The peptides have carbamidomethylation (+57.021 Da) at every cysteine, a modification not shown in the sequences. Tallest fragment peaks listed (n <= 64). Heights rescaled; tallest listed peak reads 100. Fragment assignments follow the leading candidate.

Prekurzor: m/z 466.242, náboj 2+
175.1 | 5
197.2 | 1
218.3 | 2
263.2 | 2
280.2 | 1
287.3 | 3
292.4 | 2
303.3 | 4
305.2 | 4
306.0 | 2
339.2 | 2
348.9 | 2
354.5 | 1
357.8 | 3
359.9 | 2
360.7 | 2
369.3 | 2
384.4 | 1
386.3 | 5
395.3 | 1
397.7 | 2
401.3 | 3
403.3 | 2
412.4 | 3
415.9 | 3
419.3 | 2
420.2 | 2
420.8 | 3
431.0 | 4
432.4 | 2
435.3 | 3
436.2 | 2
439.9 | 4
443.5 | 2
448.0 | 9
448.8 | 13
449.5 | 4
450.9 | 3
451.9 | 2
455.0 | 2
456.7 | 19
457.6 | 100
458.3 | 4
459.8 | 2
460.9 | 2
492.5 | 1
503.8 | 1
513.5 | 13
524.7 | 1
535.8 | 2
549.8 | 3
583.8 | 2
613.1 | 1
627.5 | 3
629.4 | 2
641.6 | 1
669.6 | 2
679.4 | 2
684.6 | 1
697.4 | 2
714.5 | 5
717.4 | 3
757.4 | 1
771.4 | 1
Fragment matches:
mz,ion
175.1,y1 +R
303.3,y2 +K
513.5,y4 +PL
627.5,y5 +N
714.5,y6 +S
357.8,y6(2+)
386.3,y7(2+) +G
305.2,b3 +CGS
629.4,b6 +NPL
401.3,b4-18
457.6,precursor-18(2+)
Top hit: CGSNPLKR
Certainty: confident, 99%
Formula: C37H66N14O12S
Taxon: Homo sapiens
Precursor neutral mass: 930.469 Da

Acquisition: Sample organism: Homo sapiens. Conditions of this sample: strain: BT474; material: isolated integrin-associated adhesion complexes. Acquisition was done on LTQ FT. Fragment masses are of low resolution, good to about 0.5 m/z.